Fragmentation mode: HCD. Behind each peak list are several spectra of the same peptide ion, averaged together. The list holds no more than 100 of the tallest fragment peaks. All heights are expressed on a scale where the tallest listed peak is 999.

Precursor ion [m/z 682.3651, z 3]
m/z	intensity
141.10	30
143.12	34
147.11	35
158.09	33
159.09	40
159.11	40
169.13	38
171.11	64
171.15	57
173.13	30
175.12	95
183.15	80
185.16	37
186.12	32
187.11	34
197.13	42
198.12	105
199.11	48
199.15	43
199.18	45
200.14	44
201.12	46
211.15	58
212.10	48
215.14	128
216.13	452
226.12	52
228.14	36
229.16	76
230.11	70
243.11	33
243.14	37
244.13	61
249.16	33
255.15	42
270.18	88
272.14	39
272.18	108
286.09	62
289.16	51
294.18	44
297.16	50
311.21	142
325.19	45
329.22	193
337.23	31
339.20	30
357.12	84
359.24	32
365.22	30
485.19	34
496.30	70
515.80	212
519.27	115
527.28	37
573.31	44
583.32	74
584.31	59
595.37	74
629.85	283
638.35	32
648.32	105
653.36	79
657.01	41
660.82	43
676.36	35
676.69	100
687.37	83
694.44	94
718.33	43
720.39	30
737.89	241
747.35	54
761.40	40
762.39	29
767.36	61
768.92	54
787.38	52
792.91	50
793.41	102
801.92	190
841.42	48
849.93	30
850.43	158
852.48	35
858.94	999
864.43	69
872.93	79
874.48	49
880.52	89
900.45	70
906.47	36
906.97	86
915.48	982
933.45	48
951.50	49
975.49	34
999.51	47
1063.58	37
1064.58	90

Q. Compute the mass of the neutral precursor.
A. 2044.073 Da, the result of (m/z minus 1.00728) times 3.

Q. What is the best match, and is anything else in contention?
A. SKINQTDIDRLIEMVGGR - very high

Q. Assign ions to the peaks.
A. 175.12 y1, 289.16 y3, 519.27 y5, 648.32 y6, 761.40 y7, 874.48 y8, 515.80 y9++, 573.31 y10++, 629.85 y11++, 687.37 y12++, 737.89 y13++, 801.92 y14++, 858.94 y15++, 915.48 y16++, 653.36 y17+++, 216.13 b2, 329.22 b3, 158.09 y1-NH3, 272.14 y3-NH3, 792.91 y14-H2O++, 793.41 y14-NH3++, 849.93 y15-H2O++, 850.43 y15-NH3++, 906.47 y16-H2O++, 906.97 y16-NH3++, 198.12 b2-H2O, 199.11 b2-NH3, 311.21 b3-H2O, 676.36 p-H2O+++, 676.69 p-NH3+++, 200.14 internal IN-CO, 212.10 internal QT-H2O, 215.14 internal IE-CO, 228.14 internal IN, 230.11 internal QT, 243.11 internal NQ, 243.14 internal IE, 762.39 y7 isotope